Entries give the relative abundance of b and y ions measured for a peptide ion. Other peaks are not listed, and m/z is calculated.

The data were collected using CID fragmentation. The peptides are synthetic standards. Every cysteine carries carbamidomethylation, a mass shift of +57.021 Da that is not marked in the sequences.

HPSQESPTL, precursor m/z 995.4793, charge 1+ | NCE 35
	330.202/430 = y3
	417.234/260 = y4
	450.210/20 = b4
	546.277/60 = y5
	579.252/110 = b5
	666.284/200 = b6
	674.336/210 = y6
	761.368/969 = y7
	763.337/30 = b7
	858.420/999 = y8
	864.385/130 = b8

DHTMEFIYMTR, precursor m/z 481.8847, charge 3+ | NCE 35
	175.119/40 = y1
	276.167/130 = y2
	285.639/380 = y4^2+
	342.181/140 = y5^2+
	381.150/70 = b6^2+
	407.207/320 = y3
	415.715/60 = y6^2+
	437.692/999 = b7^2+
	519.224/390 = b8^2+
	570.270/979 = y4
	584.744/80 = b9^2+
	614.224/60 = b5
	635.268/40 = b10^2+
	683.354/70 = y5
	761.292/430 = b6
	874.376/250 = b7
	1037.440/20 = b8

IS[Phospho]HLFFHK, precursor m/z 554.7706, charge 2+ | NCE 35
	266.120/80 = b4^2+
	281.090/160 = b2
	284.172/140 = y2
	289.658/30 = y4^2+
	413.188/60 = b6^2+
	414.729/999 = y6^2+
	418.149/40 = b3
	431.240/569 = y3
	498.229/729 = y7^2+
	531.233/340 = b4
	578.309/440 = y4
	678.301/170 = b5
	691.393/230 = y5
	825.370/60 = b6
	828.452/240 = y6
	962.428/240 = b7
	995.450/20 = y7

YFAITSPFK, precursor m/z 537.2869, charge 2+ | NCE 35
	294.181/10 = y2
	311.139/390 = b2
	382.176/200 = b3
	391.234/30 = y3
	455.755/30 = y8^2+
	478.266/140 = y4
	495.260/170 = b4
	579.314/330 = y5
	596.308/50 = b5
	683.340/10 = b6
	692.398/200 = y6
	763.435/999 = y7
	910.503/40 = y8
	927.461/10 = b8

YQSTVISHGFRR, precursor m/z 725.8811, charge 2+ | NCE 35
	292.129/444 = b2
	331.220/37 = y2
	379.161/148 = b3
	380.204/74 = y6^2+
	436.746/111 = y7^2+
	458.730/37 = b8^2+
	478.288/74 = y3
	480.209/74 = b4
	486.280/222 = y8^2+
	487.241/74 = b9^2+
	535.310/185 = y4
	536.804/222 = y9^2+
	560.775/148 = b10^2+
	579.277/148 = b5
	580.320/555 = y10^2+
	638.825/148 = b11^2+
	644.349/259 = y11^2+
	672.369/518 = y5
	692.361/444 = b6
	759.401/259 = y6
	872.485/259 = y7
	916.452/185 = b8
	971.553/37 = y8
	973.474/111 = b9
	1120.542/111 = b10
	1159.633/148 = y10
	1276.643/999 = b11

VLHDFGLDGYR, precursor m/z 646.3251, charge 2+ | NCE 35
	350.219/70 = b3
	395.204/120 = y3
	465.246/60 = b4
	510.231/30 = y4
	540.249/999 = y9^2+
	596.791/110 = y10^2+
	612.314/50 = b5
	623.315/30 = y5
	669.336/10 = b6
	680.336/120 = y6
	782.420/20 = b7
	827.405/170 = y7
	897.446/70 = b8
	942.432/230 = y8
	1079.490/60 = y9

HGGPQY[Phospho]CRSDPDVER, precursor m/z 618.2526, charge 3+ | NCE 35
	175.119/40 = y1
	195.088/160 = b2
	252.109/40 = b3
	304.162/20 = y2
	403.230/999 = y3
	477.220/40 = b5
	487.239/20 = y8^2+
	518.257/70 = y4
	518.695/50 = b8^2+
	562.211/30 = b9^2+
	567.254/50 = y9^2+
	615.310/30 = y5
	688.769/60 = y10^2+
	720.250/40 = b6
	725.764/450 = b12^2+
	730.337/20 = y6
	752.798/30 = y11^2+
	775.298/60 = b13^2+
	801.324/220 = y12^2+
	817.369/40 = y7
	829.835/789 = y13^2+
	839.819/190 = b14^2+
	858.346/490 = y14^2+
	880.281/20 = b7
	1238.441/20 = b10

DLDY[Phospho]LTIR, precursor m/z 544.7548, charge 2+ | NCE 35
	175.119/60 = y1
	229.118/210 = b2
	288.203/160 = y2
	344.145/130 = b3
	389.251/160 = y3
	430.699/200 = y6^2+
	487.241/80 = y7^2+
	502.335/190 = y4
	587.175/110 = b4
	700.259/80 = b5
	745.364/320 = y5
	801.307/90 = b6
	860.391/999 = y6
	914.391/30 = b7

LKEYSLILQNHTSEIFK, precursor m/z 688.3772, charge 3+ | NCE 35
	242.186/50 = b2
	294.181/10 = y2
	371.229/40 = b3
	407.265/20 = y3
	431.227/10 = y7^2+
	534.292/10 = b4
	536.308/10 = y4
	608.820/70 = y10^2+
	621.324/10 = b5
	623.340/20 = y5
	665.362/70 = y11^2+
	670.372/60 = b11^2+
	721.904/40 = y12^2+
	724.388/30 = y6
	734.408/30 = b6
	765.420/110 = y13^2+
	828.933/20 = b14^2+
	847.492/340 = b7
	861.446/20 = y7
	885.475/30 = b15^2+
	911.473/999 = y15^2+
	959.009/40 = b16^2+
	960.576/20 = b8
	975.489/70 = y8
	1103.548/30 = y9
	1216.632/30 = y10

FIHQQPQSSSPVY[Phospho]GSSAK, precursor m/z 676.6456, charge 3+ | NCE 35
	376.198/10 = b6^2+
	396.170/10 = y7^2+
	398.219/20 = b3
	440.227/90 = b7^2+
	444.697/999 = y8^2+
	449.235/60 = y5
	483.743/180 = b8^2+
	488.213/250 = y9^2+
	526.277/20 = b4
	527.259/110 = b9^2+
	531.729/30 = y10^2+
	570.775/539 = b10^2+
	575.245/50 = y11^2+
	619.302/20 = b11^2+
	654.336/190 = b5
	668.836/10 = b12^2+
	687.800/140 = y13^2+
	692.265/110 = y6
	751.389/10 = b6
	790.351/30 = b13^2+
	791.333/60 = y7
	862.377/10 = b15^2+
	879.447/80 = b7
	884.389/30 = y16^2+
	888.386/719 = y8
	905.893/10 = b16^2+
	966.479/50 = b8
	975.418/110 = y9
	1053.511/60 = b9
	1062.450/40 = y10
	1140.543/220 = b10
	1149.482/50 = y11